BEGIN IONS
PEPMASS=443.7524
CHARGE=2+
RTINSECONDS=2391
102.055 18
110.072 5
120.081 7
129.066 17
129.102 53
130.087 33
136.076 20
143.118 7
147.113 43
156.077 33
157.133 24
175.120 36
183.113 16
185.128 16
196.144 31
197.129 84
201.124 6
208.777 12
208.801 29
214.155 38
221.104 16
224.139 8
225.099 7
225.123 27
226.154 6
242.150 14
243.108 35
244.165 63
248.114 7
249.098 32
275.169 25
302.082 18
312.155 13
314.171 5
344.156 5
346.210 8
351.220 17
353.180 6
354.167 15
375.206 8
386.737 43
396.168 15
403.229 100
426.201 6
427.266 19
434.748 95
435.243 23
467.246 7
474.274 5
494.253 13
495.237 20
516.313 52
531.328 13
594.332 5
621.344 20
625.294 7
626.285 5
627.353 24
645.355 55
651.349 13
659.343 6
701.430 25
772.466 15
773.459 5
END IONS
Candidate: QIELGAGAK
Conf.: 99%
Modifications: none; Theoretical neutral mass: 885.4920 Da; Precursor mass error: -2.0 ppm; Matched intensity: 45%; Cleavages seen: 6 of 8; Source protein: Dipeptidase PepV (BSQ49_08040, A0A3Q8CKJ9); Residues: 287-295; Measured neutral mass: 885.490 Da
Explained peaks: 102.06: immonium E | 129.07: internal GA | 129.10: y1-H2O | 130.09: y1-NH3 | 147.11: y1 | 201.12: y2-NH3 | 214.16: a2 | 224.14: b2-H2O | 225.12: b2-NH3 | 242.15: b2 | 275.17: y3 | 346.21: y4 | 353.18: b3-H2O | 354.17: b3-NH3 | 403.23: y5 | 434.75: precursor-H2O^2+ | 435.24: precursor-NH3^2+ | 467.25: b4-NH3 | 516.31: y6 | 645.36: y7 | 651.35: b7-H2O

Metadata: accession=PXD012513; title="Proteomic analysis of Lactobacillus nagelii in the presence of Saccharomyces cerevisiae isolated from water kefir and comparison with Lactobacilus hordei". Proteins were cut into peptides with trypsin. The measurements used Q Exactive HF as the mass spectrometer and HCD for fragmentation.